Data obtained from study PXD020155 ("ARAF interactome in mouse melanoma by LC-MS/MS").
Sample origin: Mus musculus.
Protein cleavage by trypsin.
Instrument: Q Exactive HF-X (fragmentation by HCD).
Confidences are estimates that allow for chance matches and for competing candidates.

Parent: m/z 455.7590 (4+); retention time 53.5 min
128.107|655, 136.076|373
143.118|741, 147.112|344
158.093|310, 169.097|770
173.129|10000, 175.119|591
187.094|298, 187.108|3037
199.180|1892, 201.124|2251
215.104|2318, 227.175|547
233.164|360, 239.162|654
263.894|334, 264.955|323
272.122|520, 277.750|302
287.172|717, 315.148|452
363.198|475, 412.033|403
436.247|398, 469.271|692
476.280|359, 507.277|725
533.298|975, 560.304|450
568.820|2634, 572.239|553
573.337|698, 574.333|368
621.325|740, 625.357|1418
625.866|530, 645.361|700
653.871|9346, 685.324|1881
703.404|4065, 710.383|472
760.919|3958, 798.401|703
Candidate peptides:
  SIVDVGLAQARHPLSTR [99%]
Elemental formula: C78H134N26O24 | Bond coverage: 12 of 16 | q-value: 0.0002 | Protein: SPRY domain containing 3 (Spryd3, E9Q9B3) | Taxon: Mus musculus | Neutral mass: 1819.007 Da | Order not shown by the fragments: S1-I2, A10-H12, S15-T16
Assignments: 158.093 = y1-NH3, 173.129 = a2, 175.119 = y1, 187.108 = int. VD-CO, 201.124 = b2, 215.104 = int. VD, 272.122 = int. DVG, 287.172 = y5^2, 363.198 = y3, 436.247 = y12^3, 469.271 = y8^2, 476.280 = y4, 533.298 = y9^2, 560.304 = y10-NH3^2, 568.820 = y10^2, 573.337 = y5, 625.357 = y11^2, 645.361 = y12-NH3^2, 653.871 = y12^2, 703.404 = y13^2, 760.919 = y14^2